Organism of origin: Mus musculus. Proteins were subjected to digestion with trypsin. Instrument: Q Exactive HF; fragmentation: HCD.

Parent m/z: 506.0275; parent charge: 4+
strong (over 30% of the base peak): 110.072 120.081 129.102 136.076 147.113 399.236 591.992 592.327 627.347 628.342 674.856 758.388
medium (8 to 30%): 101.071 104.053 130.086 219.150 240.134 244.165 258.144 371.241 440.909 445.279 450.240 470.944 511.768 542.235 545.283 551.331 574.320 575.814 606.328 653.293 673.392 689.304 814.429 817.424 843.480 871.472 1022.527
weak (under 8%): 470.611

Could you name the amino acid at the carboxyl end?
K, that is, lysine.

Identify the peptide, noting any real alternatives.
1) REIIDMIKPDHVEGIQK	almost certain, 99%

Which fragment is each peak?
101.071 [Imm-Q] | 104.053 [Imm-M] | 110.072 [Imm-H] | 129.102 [y1-18] | 130.086 [y1-17] | 147.113 [y1] | 258.144 [y2-17] | 371.241 [a3] | 399.236 [b3] | 445.279 [y4] | 450.240 [b11^3] | 511.768 [y9^2] | 545.283 [b14^3] | 574.320 [y5] | 575.814 [y10^2] | 606.328 [b10^2] | 627.347 [b5] | 673.392 [y6] | 674.856 [b11^2] | 758.388 [b6] | 817.424 [b14^2] | 843.480 [a7] | 871.472 [b7] | 1022.527 [y9]

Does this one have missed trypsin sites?
Yes, 1: after R1.

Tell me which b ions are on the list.
b3, b5, b6, b7, b10, b11 and b14.

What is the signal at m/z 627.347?
The ion b5 accounts for m/z 627.347: the first 5 residues (REIID), charge 1+.